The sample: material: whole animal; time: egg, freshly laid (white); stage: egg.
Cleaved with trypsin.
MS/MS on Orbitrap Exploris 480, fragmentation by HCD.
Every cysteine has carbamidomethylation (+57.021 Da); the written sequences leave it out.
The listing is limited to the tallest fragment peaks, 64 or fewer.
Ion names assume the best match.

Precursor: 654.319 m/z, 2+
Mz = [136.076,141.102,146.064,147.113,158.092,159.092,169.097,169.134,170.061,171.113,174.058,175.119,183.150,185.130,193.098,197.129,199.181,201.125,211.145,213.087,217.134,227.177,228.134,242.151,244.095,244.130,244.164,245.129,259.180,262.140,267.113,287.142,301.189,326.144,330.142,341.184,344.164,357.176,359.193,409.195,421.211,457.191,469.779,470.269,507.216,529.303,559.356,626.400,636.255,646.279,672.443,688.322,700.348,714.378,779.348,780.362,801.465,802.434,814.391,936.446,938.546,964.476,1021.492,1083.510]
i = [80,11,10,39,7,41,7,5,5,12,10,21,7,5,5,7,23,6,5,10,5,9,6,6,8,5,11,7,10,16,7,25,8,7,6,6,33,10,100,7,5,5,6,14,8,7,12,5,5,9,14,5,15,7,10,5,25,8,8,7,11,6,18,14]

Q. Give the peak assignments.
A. 147.113 is y1, 262.140 is y2, 359.193 is y3, 529.303 is y5, 714.378 is y7, 964.476 is y9, 1021.492 is y10, 174.058 is b1, 287.142 is b2, 344.164 is b3, 779.348 is b7, 244.130 is y2-H2O, 341.184 is y3-H2O, 146.064 is a1, 171.113 is int. LG, 183.150 is int. IP-CO, 211.145 is int. IP, 213.087 is int. PD, 242.151 is int. AGI, 330.142 is int. SNAG, 421.211 is int. LGYS, 136.076 is imm(Y)

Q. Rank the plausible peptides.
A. (ac)-MLGYSNAGIPDK [near certain]